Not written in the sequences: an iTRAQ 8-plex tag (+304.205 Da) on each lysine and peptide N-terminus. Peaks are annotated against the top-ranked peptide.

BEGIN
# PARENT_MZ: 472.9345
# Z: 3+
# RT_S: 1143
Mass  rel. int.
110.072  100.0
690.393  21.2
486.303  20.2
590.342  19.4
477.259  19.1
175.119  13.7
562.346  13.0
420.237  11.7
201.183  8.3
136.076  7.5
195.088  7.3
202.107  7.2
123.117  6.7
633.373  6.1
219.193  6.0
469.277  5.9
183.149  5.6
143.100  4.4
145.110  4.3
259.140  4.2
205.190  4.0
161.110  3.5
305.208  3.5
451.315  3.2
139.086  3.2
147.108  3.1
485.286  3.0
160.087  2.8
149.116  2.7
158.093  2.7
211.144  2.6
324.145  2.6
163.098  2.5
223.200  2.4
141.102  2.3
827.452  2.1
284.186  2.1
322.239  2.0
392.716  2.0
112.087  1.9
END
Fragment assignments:
ion	m/z
immonium H	110.072
immonium R-17	112.087
y1-17	158.093
y1	175.119
internal PI-28	183.149
internal HG	195.088
internal PI	211.144
y2-17	259.140
b5^2	392.716
b1	420.237
y4-17	469.277
b2	477.259
y4	486.303
a3	562.346
b3	590.342
y5	633.373
y6	690.393
y7	827.452
Peptide matches:
1. DGLHGFPITR | 99%
Calculated mass: 1415.7828 Da
Protein: Hemopexin (A0A3Q1ENM3)
Organism: Acanthochromis polyacanthus
Residues whose order the peaks leave open: P7-T9

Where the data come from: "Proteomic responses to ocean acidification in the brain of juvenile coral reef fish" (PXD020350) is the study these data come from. The material is from Acanthochromis polyacanthus. The sample: material: whole brain; time: juvenile, 5 weeks old; extract: protein, tryptic peptides, SCX fractionated; mixed channels: control and elevated CO2 (short-term, long-term, inter-generational) for sensitive and tolerant parental phenotypes. The peptides come from proteins digested with trypsin. Analysis was carried out on Q Exactive HF.